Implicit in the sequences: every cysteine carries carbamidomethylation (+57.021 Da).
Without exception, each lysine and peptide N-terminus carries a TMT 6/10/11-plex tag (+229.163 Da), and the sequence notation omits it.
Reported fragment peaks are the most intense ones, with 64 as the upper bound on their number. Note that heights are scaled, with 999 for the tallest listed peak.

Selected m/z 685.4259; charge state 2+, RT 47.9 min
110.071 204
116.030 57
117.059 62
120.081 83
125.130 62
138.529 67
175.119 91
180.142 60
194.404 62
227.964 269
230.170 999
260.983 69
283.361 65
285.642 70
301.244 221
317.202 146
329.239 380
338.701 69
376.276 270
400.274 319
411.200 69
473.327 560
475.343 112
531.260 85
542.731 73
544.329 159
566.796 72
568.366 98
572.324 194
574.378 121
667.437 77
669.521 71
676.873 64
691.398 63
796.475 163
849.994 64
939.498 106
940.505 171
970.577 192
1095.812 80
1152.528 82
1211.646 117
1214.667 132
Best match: VAPAVETPK 99%
Molecular formula: C57[13C]8H110N12[15N]2O17
Theoretical neutral mass: 1368.8382 Da
Precursor mass error: -0.7 ppm
Backbone bonds with an ion: 7 of 8
Source protein: RNA polymerase II-associated protein 3 (spag, Q86PC1)
Protein's organism: Drosophila melanogaster
Neutral mass: 1368.837 Da
Fragment assignments:
mz,ion
376.276,y1
473.327,y2
574.378,y3
970.577,y7
329.239,b1
400.274,b2
568.366,b4
667.437,b5
796.475,b6
301.244,a1
230.170,cleaved tag

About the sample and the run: The sample was sourced from Drosophila melanogaster. Experimental condition: material: embryos; time: 18-24 h after egg laying; extract: anti-HA immunoprecipitation; mixed conditions: BRWD3-HA IP and Oregon-R control IP, 3 replicates each. Protein digestion was performed with trypsin. Which instrument and fragmentation? Orbitrap Fusion and HCD.